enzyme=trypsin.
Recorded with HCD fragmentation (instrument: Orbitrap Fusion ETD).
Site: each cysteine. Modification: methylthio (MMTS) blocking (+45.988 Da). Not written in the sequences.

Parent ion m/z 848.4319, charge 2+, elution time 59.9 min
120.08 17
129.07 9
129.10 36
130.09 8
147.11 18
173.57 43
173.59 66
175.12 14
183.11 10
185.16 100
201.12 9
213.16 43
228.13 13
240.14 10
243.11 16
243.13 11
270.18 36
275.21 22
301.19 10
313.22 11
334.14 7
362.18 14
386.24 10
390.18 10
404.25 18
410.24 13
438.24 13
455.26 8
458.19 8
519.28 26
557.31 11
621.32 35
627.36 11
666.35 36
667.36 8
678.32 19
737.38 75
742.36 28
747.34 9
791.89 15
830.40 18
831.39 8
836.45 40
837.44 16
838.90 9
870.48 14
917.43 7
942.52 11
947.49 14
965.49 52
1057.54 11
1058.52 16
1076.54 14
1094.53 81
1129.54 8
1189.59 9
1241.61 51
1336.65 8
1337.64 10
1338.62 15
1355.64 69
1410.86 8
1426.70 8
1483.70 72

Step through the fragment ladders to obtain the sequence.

The 2+ precursor at m/z 848.4319 corresponds to a neutral mass of 1694.849 Da.

y ladder as read from the C-terminus, with water plus a proton (19.018) as the base:
y1 147.11: +128.09 = K
y2 275.21: +128.10 = K
y3 404.25: +129.04 = E
y4 519.28: +115.03 = D
y5 666.35: +147.07 = F
y6 737.38: +71.03 = A
y7 836.45: +99.07 = V
y8 965.49: +129.04 = E
y9 1094.53: +129.04 = E
y10 1241.61: +147.08 = F
y11 1355.64: +114.03 = N
y ion 1483.70: +128.06 = a gap that could be Q, or A + G
How far from the last y ion to MH+? 212.16 = a gap that could be L/I + V

The b ions, taken from the N-terminus, build up from a proton (1.007):
b2 213.16: +212.15 = a gap that could be L/I + V
b3 270.18: +57.02 = G
b5 455.26: +185.08 = a gap that could be A + N, or G + Q

The complement of y 1355.64 lies 71.04 from b 270.18: A

What the steps support is [212.15 Da]GANFEEVAFDEKK; they leave the rest open.

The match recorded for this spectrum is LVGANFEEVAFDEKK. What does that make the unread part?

212.15: LV, 212.152 by calculation
Total: 1694.852 Da calculated, 1694.849 Da from the precursor.

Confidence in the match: confident
Peak labels:
mz,ion
120.08,imm(F)
129.07,int. GA
129.10,y1-H2O
130.09,y1-NH3
147.11,y1
185.16,a2
213.16,b2
228.13,int. VGA
243.11,int. GAN
270.18,b3
275.21,y2
334.14,int. AFD
386.24,y3-H2O
390.18,int. GANF
404.25,y3
438.24,b5-NH3
455.26,b5
519.28,y4
666.35,y5
678.32,y11++
737.38,y6
742.36,y13++
791.89,y14++
836.45,y7
947.49,y8-H2O
965.49,y8
1094.53,y9
1241.61,y10
1337.64,y11-H2O
1338.62,y11-NH3
1355.64,y11
1426.70,y12
1483.70,y13